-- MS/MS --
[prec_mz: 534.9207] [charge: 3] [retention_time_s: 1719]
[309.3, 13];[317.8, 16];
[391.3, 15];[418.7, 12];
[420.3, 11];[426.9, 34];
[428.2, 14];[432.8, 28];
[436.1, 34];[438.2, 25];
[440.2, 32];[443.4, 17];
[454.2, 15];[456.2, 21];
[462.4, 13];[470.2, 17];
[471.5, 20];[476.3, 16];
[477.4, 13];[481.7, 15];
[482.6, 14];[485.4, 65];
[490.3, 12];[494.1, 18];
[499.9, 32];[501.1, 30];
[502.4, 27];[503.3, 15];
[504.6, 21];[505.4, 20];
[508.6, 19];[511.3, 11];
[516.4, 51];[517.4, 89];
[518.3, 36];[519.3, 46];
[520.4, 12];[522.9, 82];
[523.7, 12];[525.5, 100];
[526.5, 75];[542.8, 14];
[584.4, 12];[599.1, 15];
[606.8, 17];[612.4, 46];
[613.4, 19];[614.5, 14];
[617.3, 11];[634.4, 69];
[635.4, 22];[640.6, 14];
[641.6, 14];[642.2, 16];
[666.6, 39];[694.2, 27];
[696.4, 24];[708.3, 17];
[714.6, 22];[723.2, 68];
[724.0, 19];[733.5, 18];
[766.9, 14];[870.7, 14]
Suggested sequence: ASISHVTC[Propionamide]VDQSER
Estimated confidence: very likely
Elemental formula: C64H107N21O25S
Precursor error: -4.0 ppm
Backbone bonds with an ion: 7 of 13
Measured neutral mass: 1601.740 Da
Order taken from the database: A1-S2, S4-T7, S12-R14
Assignments: 391.3 -> y3+ | 436.1 -> b8++ | 454.2 -> y7++ | 485.4 -> b9++ | 519.3 -> y4+ | 520.4 -> y4+ iso1 | 542.8 -> b10++ | 606.8 -> b11++ | 634.4 -> y5+ | 635.4 -> y5+ iso1 | 666.6 -> y11++ | 696.4 -> b7+ | 723.2 -> y12++ | 733.5 -> y6+

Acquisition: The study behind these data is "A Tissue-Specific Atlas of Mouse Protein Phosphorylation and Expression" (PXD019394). Sample organism: Mus musculus. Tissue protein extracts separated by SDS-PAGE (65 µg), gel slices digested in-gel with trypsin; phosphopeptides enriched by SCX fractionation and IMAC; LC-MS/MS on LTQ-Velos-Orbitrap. Sample conditions: run type: fraction series; material: brain; extract: whole proteome, in-gel tryptic digest; fraction: 5. Protein cleavage by trypsin. Fragmentation mode: CID. Fragment masses are of low resolution, good to about 0.5 m/z.